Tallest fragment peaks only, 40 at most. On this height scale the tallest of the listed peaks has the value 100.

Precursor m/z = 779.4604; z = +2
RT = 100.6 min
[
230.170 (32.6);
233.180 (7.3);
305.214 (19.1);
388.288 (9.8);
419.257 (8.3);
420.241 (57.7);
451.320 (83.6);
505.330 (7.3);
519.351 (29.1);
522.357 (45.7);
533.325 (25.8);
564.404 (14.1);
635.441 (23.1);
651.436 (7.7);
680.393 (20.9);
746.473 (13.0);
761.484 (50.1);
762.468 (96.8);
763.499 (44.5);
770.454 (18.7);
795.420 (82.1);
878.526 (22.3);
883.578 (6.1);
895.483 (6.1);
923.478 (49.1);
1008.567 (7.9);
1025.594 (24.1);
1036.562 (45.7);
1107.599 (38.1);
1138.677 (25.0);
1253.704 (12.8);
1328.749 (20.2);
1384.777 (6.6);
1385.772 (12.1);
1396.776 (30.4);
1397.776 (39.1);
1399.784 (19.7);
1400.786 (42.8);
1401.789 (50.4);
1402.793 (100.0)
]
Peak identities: 451.32 is y1 | 522.36 is y2 | 635.44 is y3 | 763.50 is y4 | 878.53 is y5 | 1025.59 is y6 | 1138.68 is y7 | 420.24 is b1 | 533.33 is b2 | 680.39 is b3 | 795.42 is b4 | 923.48 is b5 | 1036.56 is b6 | 1107.60 is b7 | 746.47 is y4-NH3 | 1008.57 is y6-NH3 | 505.33 is a2 | 895.48 is a5 | 770.45 is precursor-H2O^2+ | 305.21 is tag ion
Candidates:
* (+304.21)-DIFDQLAK(+304.21), 99%
Precursor mass error: +0.2 ppm
Share of listed intensity explained: 53%
Cleavages seen: 7 of 7
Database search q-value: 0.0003
Observed mass: 1556.906 Da
Residues the ladder does not order: none

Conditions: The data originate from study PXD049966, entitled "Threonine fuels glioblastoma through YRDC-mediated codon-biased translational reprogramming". Sample organism: Homo sapiens. Conditions of this sample: strain: GSC456; material: glioblastoma stem cells; health: glioblastoma; fraction: 04. Proteins were cut into peptides with trypsin. Which instrument and fragmentation? Orbitrap Fusion Lumos and HCD.